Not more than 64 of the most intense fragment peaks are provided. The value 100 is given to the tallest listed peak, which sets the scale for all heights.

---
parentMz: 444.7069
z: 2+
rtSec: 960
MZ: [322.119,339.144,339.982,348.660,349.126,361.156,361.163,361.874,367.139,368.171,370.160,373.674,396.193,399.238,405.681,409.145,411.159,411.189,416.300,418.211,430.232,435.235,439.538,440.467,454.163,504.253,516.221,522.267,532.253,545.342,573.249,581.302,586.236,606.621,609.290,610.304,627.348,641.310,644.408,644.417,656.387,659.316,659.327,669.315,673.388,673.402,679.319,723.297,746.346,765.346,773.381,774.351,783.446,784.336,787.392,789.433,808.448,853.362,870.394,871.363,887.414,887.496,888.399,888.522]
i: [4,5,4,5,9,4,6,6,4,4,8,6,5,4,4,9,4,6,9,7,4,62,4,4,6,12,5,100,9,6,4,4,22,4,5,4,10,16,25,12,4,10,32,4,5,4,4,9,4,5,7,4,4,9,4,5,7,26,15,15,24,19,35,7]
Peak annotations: 435.235 -> y3+ | 522.267 -> y4+ | 659.327 -> y5+ | 773.381 -> y6+ | 367.139 -> b3+ | 454.163 -> b4+ | 418.211 -> y3-NH3+ | 504.253 -> y4-H2O+ | 641.310 -> y5-H2O+ | 349.126 -> b3-H2O+ | 339.144 -> a3+ | 888.399 -> parent+
Likeliest peptide: DNHSPYR - 95%
Mods: none | Elemental formula: C37H53N13O13 | Theoretical neutral mass: 887.3886 Da | Explained intensity: 43% | Cleavages seen: 4 of 6 | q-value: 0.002 | Specificity: one end was not made by the enzyme

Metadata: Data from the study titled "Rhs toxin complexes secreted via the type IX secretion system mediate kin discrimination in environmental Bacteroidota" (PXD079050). The sample is from Chryseobacterium nematophagum. Sample details: material: culture supernatant (secreted proteins); time: overnight culture; extract: TCA precipitation. Enzyme used for proteolysis: trypsin. Instrument for these spectra: timsTOF HT.